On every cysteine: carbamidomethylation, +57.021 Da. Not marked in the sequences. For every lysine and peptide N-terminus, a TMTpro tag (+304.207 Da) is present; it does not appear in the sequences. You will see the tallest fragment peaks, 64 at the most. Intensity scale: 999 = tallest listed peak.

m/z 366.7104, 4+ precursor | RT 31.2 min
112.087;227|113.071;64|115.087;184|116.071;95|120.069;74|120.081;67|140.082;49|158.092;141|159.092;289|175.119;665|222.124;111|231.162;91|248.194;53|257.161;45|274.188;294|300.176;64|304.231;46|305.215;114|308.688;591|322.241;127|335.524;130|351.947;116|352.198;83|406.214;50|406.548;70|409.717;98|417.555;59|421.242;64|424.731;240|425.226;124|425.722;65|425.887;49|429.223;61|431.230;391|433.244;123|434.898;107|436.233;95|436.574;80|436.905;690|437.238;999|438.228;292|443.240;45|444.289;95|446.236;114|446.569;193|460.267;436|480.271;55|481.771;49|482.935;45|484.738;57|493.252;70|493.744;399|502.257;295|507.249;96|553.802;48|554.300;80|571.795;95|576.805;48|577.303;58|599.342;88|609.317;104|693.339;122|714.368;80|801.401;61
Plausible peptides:
#1 RQGSDRWVR | 99%
Molecular formula: C56[13C]7H103N21[15N]2O17 | Calculated monoisotopic mass: 1462.8078 Da | Precursor error: +3.2 ppm | Share of listed intensity explained: 49% | Cleavages seen: 7 of 8 | Protein: Titin (Ttn, A2ASS6) | Residues: 29683-29691 | Precursor neutral mass: 1462.812 Da | Stretches of unproven order: S4-D5
Explained peaks:
112.087	immonium R-NH3
158.092	y1-NH3
159.092	immonium W
175.119	y1
222.124	y3-NH3^2
231.162	b1^2
257.161	y2-NH3
274.188	y2
300.176	y4-NH3^2
305.215	intact tag
308.688	y4^2
335.524	b6^3
409.717	y6^2
424.731	b5^2
429.223	y7-H2O^2
438.228	y7^2
443.240	y3-NH3
460.267	y3
493.252	y8-H2O^2
493.744	y8-NH3^2
502.257	y8^2
599.342	y4-NH3
714.368	y5-NH3
801.401	y6-NH3

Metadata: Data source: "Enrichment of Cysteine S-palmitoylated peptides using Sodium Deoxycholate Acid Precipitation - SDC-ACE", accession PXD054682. Organisms in this study: Acyrthosiphon pisum and Mus musculus. Conditions of this sample: material: tissue membrane protein fraction (pooled TMT mix of six tissues); tmt channels: kidney, heart, brain, liver, brown adipose tissue, white adipose tissue (2 replicates each), tissue mixture; extract: SDC-ACE enriched de-palmitoylated peptides; method: TMTpro labelling, high pH RP fractionation, Orbitrap Exploris 480, HCD; fraction: high pH fraction 05. Digestion enzyme: trypsin. The peptide ions were fragmented by HCD.